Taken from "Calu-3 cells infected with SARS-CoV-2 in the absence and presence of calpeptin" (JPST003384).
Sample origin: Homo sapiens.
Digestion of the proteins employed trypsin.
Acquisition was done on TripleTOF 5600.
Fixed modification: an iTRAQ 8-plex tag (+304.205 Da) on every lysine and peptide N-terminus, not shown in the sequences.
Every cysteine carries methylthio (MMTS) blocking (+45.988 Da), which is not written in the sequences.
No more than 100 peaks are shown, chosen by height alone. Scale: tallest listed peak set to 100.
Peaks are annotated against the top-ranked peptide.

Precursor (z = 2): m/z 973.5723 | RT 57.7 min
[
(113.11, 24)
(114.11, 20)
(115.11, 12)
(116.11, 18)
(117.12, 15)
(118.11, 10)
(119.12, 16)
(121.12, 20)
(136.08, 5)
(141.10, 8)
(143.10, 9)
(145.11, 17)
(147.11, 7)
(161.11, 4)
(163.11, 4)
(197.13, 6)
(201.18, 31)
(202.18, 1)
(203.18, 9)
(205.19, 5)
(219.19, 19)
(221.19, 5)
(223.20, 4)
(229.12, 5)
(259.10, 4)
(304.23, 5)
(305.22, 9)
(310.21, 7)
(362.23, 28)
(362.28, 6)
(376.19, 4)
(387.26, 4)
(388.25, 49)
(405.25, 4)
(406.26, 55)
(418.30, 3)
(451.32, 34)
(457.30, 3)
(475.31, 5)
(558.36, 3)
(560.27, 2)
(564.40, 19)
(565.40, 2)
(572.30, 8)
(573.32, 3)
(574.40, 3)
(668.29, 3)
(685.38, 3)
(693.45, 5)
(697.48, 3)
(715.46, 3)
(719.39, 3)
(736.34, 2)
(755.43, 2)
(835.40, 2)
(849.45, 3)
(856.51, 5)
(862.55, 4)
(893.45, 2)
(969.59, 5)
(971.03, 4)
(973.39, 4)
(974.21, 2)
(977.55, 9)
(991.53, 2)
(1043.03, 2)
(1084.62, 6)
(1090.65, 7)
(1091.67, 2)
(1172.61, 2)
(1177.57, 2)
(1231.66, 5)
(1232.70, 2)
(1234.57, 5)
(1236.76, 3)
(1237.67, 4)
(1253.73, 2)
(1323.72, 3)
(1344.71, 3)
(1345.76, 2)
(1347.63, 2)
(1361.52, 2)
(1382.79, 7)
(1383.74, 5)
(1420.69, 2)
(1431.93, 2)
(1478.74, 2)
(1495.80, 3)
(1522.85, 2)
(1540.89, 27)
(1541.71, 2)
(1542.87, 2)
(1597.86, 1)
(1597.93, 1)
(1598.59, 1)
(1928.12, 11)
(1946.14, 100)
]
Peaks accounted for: 451.32 is y1 +K, 564.40 is y2 +I, 693.45 is y3 +E, 856.51 is y4 +Y, 969.59 is y5 +I, 1084.62 is y6 +D, 1540.89 is y10, 406.26 is b1 +T, 715.46 is b4 +PVL, 862.55 is b5 +F, 977.55 is b6 +D, 1090.65 is b7 +I, 1253.73 is b8 +Y, 1522.85 is y10-H2O, 475.31 is a2, 1946.14 is precursor, 310.21 is int. PVL, 376.19 is int. LFD, 136.08 is imm(Y), 113.11 is reporter, 114.11 is reporter, 115.11 is reporter, 116.11 is reporter, 117.12 is reporter, 118.11 is reporter, 119.12 is reporter, 121.12 is reporter, 565.40 is y2 M+1
Matches:
1. TPVLFDIYEIK (very high)
PTMs: only the fixed ones; Chemical formula: C79[13C]14H148N18[15N]2O24; Precursor mass error: -4.4 ppm; Bond coverage: 8 of 10; Order taken from the database: P2-L4